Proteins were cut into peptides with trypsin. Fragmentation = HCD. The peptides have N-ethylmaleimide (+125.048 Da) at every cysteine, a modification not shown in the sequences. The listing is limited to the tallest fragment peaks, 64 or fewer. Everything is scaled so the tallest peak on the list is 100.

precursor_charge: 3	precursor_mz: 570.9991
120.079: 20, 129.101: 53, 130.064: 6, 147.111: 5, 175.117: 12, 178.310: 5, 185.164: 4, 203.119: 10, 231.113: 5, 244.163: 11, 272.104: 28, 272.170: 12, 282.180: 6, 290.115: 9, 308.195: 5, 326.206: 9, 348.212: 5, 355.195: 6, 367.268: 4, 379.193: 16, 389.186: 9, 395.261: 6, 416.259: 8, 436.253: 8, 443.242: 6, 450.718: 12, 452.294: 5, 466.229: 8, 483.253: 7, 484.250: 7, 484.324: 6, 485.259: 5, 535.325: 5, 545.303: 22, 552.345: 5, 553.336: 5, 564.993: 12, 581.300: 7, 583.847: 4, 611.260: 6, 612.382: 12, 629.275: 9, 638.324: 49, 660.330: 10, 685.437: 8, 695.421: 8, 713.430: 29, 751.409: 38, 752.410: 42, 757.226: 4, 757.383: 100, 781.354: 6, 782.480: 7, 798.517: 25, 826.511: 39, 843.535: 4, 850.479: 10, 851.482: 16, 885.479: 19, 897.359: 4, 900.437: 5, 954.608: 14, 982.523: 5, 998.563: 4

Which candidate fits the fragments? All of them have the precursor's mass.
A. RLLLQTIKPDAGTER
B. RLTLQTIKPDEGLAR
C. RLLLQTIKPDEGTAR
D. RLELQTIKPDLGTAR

Best fit: B
The number of matched b and y ions is 1 for A, 15 for B, 1 for C and 1 for D.

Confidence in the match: confident, 99%
Assignments:
175.12 y1
348.21 b6-18^2
379.19 y7^2
416.26 y4
443.24 y8^2
484.32 b4
545.30 y5
564.99 precursor-18^3
583.85 b10^2
612.38 b5
660.33 y6
685.44 a6
695.42 b6-18
713.43 b6
757.38 y7
798.52 a7
826.51 b7
885.48 y8
954.61 b8
998.56 y9
Further peaks fit a co-eluting peptide: GTMVLGSGVYR, charge 2, m/z 570.30; its peaks: b3 290.12, b4 389.19, y5 581.30, y6 638.32, y7 751.41, y8 850.48